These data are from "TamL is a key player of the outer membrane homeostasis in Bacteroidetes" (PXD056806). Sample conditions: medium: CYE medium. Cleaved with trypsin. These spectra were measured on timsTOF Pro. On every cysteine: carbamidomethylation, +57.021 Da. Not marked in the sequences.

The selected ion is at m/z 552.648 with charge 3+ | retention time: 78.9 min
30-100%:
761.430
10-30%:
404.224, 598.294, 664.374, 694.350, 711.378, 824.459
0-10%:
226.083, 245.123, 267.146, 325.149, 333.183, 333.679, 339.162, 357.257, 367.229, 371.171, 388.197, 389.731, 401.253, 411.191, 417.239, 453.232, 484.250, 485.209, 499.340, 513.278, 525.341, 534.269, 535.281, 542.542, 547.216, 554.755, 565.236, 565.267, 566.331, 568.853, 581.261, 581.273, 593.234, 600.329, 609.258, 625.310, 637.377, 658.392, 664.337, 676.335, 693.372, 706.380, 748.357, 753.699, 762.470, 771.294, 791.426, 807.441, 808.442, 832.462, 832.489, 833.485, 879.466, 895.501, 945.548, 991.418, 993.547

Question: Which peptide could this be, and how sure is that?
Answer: NQQNLLLAPLFAASR
Est. probability: 99%

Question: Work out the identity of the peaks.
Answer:
m/z 333.18: y3
m/z 404.22: y4
m/z 664.37: y6
m/z 761.43: y7
m/z 832.46: y8
m/z 945.55: y9
m/z 371.17: b3
m/z 485.21: b4
m/z 598.29: b5
m/z 711.38: b6
m/z 824.46: b7
m/z 895.50: b8
m/z 245.12: y2-NH3
m/z 534.27: y5-NH3
m/z 267.15: y5-H2O++
m/z 226.08: b2-NH3
m/z 581.27: b5-NH3
m/z 693.37: b6-H2O
m/z 694.35: b6-NH3
m/z 807.44: b7-NH3
m/z 484.25: QQNL internal

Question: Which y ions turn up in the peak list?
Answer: y3, y4, y6, y7, y8 and y9.

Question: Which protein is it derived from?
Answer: Acetyl-CoA C-acetyltransferase (SAMN05444388_104264, A0A1M5MQS3), residues 303 to 317.

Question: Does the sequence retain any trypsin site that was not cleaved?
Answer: No missed cleavages.

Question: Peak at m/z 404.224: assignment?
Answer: m/z 404.224: y4, the last 4 residues (AASR), charge 1+.